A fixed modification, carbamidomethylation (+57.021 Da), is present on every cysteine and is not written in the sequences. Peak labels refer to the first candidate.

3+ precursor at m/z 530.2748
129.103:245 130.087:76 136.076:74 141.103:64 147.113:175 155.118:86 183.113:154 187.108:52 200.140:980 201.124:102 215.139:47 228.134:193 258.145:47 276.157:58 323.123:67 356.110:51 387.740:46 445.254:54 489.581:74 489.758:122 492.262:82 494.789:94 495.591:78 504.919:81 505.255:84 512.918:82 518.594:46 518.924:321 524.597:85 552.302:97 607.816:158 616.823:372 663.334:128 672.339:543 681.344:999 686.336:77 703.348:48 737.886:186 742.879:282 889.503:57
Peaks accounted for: [(681.344, "y11++"), (200.140, "a2"), (672.339, "y11-H2O++"), (616.823, "y10++"), (129.103, "y1-H2O"), (228.134, "b2"), (737.886, "y12++"), (147.113, "y1"), (607.816, "y10-H2O++"), (552.302, "y9++"), (494.789, "y8++"), (524.597, "prec-NH3+++"), (492.262, "y12+++"), (130.087, "y1-NH3"), (276.157, "y2"), (889.503, "y7"), (445.254, "y7++"), (258.145, "y2-H2O"), (387.740, "y6++")]
Hits:
#1 NLEEDVDKEKLEK, 99%
Error: +2.1 ppm
Cleavages seen: 9 of 12
Neutral mass: 1587.803 Da
Order taken from the database: K8-L11

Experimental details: Species in the dataset: Caenorhabditis briggsae and Pristionchus pacificus. Experimental condition: material: whole animals (gravid adults); genotype: wild type; treatment: IgG control (rabbit IgG); time: adult; extract: immunoprecipitation. Digestion of the proteins employed trypsin. Run on Q Exactive Plus, fragmented with HCD.